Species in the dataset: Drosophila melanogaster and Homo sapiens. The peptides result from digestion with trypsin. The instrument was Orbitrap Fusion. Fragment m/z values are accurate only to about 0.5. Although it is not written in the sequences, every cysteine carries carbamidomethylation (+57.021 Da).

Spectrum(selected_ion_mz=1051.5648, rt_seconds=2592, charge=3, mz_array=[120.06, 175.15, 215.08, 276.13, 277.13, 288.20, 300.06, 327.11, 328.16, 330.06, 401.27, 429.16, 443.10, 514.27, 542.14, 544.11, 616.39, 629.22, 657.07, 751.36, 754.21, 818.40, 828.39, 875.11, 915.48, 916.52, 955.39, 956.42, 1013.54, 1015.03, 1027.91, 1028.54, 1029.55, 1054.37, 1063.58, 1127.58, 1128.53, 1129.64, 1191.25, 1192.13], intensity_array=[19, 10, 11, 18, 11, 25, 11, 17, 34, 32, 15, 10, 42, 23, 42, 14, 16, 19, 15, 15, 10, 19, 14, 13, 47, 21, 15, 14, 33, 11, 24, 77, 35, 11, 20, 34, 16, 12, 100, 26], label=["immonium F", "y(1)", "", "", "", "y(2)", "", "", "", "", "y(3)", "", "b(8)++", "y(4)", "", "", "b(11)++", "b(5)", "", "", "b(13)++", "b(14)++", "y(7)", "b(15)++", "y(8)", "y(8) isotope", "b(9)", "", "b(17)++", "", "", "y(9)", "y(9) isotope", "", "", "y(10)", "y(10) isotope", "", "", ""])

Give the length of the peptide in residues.
Residue count: 27.

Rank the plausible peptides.
DFRPLPASAFEEFQLNYVISNTVLILR, 99%

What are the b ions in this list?
b5, b8, b9, b11, b13, b14, b15 and b17.

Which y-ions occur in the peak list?
y1, y2, y3, y4, y7, y8, y9 and y10.

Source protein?
Integrator complex subunit 3 (IntS3, Q7PLS8, Drosophila melanogaster), residues 608 to 634.